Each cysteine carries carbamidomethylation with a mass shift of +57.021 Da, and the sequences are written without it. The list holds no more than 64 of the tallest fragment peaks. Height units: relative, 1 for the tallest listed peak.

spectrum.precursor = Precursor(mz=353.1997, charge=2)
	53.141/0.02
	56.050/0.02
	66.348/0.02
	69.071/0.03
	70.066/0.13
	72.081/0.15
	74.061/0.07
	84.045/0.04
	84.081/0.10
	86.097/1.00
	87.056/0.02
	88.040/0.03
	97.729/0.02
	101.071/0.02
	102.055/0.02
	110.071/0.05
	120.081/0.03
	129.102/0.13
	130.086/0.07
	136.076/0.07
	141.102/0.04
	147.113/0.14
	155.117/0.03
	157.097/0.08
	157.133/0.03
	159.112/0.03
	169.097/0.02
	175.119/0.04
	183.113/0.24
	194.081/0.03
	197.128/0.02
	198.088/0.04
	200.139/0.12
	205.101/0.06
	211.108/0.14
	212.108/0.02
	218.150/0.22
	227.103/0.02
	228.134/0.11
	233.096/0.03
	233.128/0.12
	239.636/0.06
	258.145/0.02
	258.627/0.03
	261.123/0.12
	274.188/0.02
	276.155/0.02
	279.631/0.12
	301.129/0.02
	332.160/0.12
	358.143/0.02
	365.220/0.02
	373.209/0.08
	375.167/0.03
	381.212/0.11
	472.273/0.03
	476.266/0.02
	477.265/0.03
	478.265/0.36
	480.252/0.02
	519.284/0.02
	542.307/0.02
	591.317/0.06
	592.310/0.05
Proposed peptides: {"LNPPPAP": "80%", "another sequence or form": "20%"}
Ions assigned:
mz,ion
381.21,y4
478.27,y5
592.31,y6
228.13,b2
169.10,y2-H2O
211.11,b2-NH3
200.14,a2
70.07,imm P
86.10,imm L/I
87.06,imm N

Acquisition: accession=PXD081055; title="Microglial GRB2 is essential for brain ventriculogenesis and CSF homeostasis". The sample is from Mus musculus. Conditions of this sample: material: whole brain; genotype: wild type (Grb2 fl/fl control). The proteins underwent trypsin digestion. The measurements used Q Exactive Plus as the mass spectrometer and HCD for fragmentation.